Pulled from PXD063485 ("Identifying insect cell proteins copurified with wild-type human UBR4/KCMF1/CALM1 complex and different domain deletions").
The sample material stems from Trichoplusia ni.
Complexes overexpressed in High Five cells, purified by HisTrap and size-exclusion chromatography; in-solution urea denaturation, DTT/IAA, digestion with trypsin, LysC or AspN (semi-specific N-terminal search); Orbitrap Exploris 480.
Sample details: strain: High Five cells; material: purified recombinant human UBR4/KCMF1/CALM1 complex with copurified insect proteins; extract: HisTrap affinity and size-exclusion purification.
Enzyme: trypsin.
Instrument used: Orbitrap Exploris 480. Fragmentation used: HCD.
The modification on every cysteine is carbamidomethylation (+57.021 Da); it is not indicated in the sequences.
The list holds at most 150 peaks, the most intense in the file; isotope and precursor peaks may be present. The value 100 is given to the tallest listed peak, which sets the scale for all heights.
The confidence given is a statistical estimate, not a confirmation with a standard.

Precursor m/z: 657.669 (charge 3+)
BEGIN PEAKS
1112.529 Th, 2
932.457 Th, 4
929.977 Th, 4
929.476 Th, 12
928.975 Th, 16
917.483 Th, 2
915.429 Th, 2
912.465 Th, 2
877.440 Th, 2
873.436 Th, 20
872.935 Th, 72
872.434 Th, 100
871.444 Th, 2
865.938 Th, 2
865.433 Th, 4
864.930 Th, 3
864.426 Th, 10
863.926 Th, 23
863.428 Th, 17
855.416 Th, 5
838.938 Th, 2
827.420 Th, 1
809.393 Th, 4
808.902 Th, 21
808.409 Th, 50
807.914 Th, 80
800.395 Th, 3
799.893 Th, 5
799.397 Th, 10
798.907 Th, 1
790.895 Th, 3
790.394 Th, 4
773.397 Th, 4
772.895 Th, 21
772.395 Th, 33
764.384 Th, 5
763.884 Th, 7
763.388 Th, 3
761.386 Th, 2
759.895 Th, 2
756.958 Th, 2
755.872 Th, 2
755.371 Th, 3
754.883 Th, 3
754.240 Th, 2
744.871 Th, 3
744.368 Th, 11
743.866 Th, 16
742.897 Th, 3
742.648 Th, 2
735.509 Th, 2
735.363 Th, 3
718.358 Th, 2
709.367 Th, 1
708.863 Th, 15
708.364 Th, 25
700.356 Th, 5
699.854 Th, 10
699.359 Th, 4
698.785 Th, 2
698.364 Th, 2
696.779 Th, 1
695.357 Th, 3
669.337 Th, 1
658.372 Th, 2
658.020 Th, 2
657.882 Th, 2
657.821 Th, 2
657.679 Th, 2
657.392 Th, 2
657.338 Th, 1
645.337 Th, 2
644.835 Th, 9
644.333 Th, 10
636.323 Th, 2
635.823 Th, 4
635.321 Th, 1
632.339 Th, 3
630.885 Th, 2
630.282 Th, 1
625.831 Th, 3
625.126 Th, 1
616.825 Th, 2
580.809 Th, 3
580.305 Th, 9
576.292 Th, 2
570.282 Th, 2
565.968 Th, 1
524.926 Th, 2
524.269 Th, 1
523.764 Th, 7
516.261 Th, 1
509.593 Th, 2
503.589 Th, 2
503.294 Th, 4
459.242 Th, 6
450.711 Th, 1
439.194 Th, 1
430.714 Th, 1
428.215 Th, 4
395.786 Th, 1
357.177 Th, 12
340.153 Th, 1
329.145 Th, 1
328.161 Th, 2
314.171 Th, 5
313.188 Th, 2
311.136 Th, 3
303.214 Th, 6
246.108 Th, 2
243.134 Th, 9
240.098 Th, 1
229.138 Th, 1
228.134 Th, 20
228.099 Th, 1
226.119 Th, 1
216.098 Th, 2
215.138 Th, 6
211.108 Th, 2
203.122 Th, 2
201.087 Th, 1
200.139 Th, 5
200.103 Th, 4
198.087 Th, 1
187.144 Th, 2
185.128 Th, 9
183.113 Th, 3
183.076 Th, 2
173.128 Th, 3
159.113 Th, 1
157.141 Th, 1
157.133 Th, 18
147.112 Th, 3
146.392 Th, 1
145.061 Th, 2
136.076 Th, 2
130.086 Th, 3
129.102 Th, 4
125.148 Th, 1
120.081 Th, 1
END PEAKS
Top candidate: [Carbamyl]-AIEAQQQLEREEAERK - 85% or anything else - 15%
Modified residues: carbamylation on the N-terminus | Elemental formula: C80H135N27O31 | Share of listed intensity explained: 77% | Cleavages seen: 14 of 15 | Source protein: Uncharacterized abhydrolase domain-containing protein DDB_G0269086-like (LOC113499605, A0A7E5W617) | Observed mass: 1969.985 Da | Order taken from the database: A13-E14
Matched peaks: 129.102 is y1-H2O+ | 130.086 is y1-NH3+ | 147.112 is y1+ | 183.076 is int(EA-H2O) | 200.103 is int(AQ) | 200.139 is a2+ | 201.087 is int(EA) | 215.138 is int(IE-CO) | 228.134 is b2+ | 229.138 is b2+ isotope | 243.134 is int(IE) | 303.214 is y2+ | 311.136 is int(EAQ-H2O) | 314.171 is int(IEA) | 328.161 is int(AQQ) | 329.145 is int(EAQ) | 357.177 is b3+ | 428.215 is b4+ | 459.242 is y7++ | 503.294 is y4+ | 523.764 is y8++ | 524.269 is y8++ isotope | 580.305 is y9++ | 580.809 is y9++ isotope | 632.339 is y5+ | 635.823 is y10-NH3++ | 636.323 is y10-NH3++ isotope | 644.333 is y10++ | 644.835 is y10++ isotope | 645.337 is y10++ 2nd isotope | 699.359 is y11-H2O++ | 699.854 is y11-NH3++ | 700.356 is y11-NH3++ isotope | 708.364 is y11++ | 708.863 is y11++ isotope | 709.367 is y11++ 2nd isotope | 761.386 is y6+ | 763.388 is y12-H2O++ | 763.884 is y12-NH3++ | 764.384 is y12-NH3++ isotope | 772.395 is y12++ | 772.895 is y12++ isotope | 773.397 is y12++ 2nd isotope | 798.907 is y13-H2O++ | 799.397 is y13-NH3++ | 799.893 is y13-NH3++ isotope | 800.395 is y13-NH3++ 2nd isotope | 807.914 is y13++ | 808.409 is y13++ isotope | 863.428 is y14-H2O++ | 863.926 is y14-NH3++ | 864.426 is y14-NH3++ isotope | 864.930 is y14-NH3++ 2nd isotope | 865.433 is y14-NH3++ 3rd isotope | 872.434 is y14++ | 872.935 is y14++ isotope | 873.436 is y14++ 2nd isotope | 917.483 is y7+ | 928.975 is y15++ | 929.476 is y15++ isotope | 929.977 is y15++ 2nd isotope